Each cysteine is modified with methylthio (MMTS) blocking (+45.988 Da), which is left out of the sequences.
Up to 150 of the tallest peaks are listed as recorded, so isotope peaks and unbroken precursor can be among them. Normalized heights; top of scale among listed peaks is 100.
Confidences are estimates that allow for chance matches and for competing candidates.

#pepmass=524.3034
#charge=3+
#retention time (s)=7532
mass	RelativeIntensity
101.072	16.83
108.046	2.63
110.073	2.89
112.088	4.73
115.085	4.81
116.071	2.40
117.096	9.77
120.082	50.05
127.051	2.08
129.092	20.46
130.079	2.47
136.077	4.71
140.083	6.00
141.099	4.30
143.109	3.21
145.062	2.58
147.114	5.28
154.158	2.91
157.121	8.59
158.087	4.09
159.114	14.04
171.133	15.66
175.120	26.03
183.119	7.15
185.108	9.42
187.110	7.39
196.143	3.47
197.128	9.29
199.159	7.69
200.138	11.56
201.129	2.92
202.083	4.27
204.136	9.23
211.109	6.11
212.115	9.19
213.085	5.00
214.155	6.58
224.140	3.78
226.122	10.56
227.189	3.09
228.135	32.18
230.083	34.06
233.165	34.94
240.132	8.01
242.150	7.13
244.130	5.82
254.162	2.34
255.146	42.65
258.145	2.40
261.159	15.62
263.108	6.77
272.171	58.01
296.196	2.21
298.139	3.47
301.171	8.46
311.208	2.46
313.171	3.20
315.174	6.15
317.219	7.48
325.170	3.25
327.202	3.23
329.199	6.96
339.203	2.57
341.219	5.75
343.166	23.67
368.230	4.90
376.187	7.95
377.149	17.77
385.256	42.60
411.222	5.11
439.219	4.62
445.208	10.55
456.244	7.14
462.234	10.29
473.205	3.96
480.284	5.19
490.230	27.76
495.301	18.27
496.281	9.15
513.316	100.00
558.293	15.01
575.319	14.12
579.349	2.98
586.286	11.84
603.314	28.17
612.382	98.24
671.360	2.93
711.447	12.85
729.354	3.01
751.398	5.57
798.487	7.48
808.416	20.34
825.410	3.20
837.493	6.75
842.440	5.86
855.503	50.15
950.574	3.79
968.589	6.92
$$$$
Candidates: {"LFDNILGSVVQIPR": "99%"}
Elemental formula: C72H119N19O20
Theoretical neutral mass: 1569.8879 Da
Share of listed intensity explained: 67%
Cleavages seen: 12 of 13
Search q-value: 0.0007
Stretches of unproven order: L1-F2
Fragment ions: 101.072 immonium Q, 112.088 immonium R-NH3, 120.082 immonium F, 127.051 internal-GS-H2O, 145.062 internal-GS, 175.120 y(1), 200.138 internal-NI-CO, 214.155 internal-QI-CO, 228.135 internal-NI, 233.165 a(2), 242.150 internal-QI, 244.130 internal-GSV, 254.162 y(2)-H2O, 255.146 y(2)-NH3, 258.145 internal-LGS, 261.159 b(2), 272.171 y(2), 327.202 internal-VVQ, 339.203 internal-QIP, 341.219 internal-NIL, 368.230 y(3)-NH3, 376.187 b(3), 377.149 internal-FDN, 385.256 y(3), 456.244 internal-DNIL, 462.234 a(4), 473.205 b(4)-NH3, 490.230 b(4), 495.301 y(4)-H2O, 496.281 y(4)-NH3, 513.316 y(4), 575.319 a(5), 586.286 b(5)-NH3, 603.314 b(5), 612.382 y(5), 711.447 y(6), 798.487 y(7), 837.493 y(8)-H2O, 842.440 b(8)-H2O, 855.503 y(8), 950.574 y(9)-H2O, 968.589 y(9)

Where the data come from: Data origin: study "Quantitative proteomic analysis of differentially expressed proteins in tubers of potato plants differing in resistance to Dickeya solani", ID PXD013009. Sample source (organism): Solanum tuberosum. The study compares tuber proteomes of potato cultivars and diploid Solanum hybrid clones that are highly resistant or susceptible to the soft-rot bacterium Dickeya solani. Tubers were wounded and inoculated with bacteria, mock-inoculated with water, or left intact, and sampled 8 hours later for label-free proteomics. Lyophilized tuber tissue solubilized in ammonium bicarbonate/SDS, acetone precipitated, Lys-C and trypsin digested; nanoACQUITY BEH C18 nano-LC (5-35% acetonitrile, 180 min) coupled to Q Exactive, data-dependent MS/MS. Experimental condition: material: tuber tissue. Enzyme used for proteolysis: trypsin. The instrument used was Q Exactive.